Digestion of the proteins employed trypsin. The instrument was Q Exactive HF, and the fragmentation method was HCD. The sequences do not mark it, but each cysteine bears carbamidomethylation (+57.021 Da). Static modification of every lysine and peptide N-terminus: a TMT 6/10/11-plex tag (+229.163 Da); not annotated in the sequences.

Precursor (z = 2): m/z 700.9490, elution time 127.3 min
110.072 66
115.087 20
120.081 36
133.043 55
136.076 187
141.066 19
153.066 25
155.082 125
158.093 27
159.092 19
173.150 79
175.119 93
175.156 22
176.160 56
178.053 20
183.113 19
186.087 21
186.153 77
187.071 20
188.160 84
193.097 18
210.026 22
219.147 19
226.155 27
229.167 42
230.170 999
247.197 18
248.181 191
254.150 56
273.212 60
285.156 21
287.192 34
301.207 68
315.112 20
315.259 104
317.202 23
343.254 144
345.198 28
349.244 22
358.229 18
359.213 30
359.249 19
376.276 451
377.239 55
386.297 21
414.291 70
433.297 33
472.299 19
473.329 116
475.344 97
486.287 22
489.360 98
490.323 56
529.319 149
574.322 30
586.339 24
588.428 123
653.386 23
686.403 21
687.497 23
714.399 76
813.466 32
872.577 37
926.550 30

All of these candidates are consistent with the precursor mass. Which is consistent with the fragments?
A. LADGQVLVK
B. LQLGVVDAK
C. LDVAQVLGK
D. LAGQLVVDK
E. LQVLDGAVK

LADGQVLVK, option A. The counts of b and y ions that match are 12 for A, 2 for B, 3 for C, 3 for D and 4 for E.

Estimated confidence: 0.99
Fragment matches: 230.17 is cleaved tag, 376.28 is y1, 529.32 is b3, 343.25 is b1, 588.43 is y3, 315.26 is a1, 475.34 is y2, 714.40 is b5, 414.29 is b2, 872.58 is y6, 813.47 is b6, 926.55 is b7, 586.34 is b4, 687.50 is y4, 686.40 is a5, 386.30 is a2, 285.16 is int. GQV, 359.25 is y1-NH3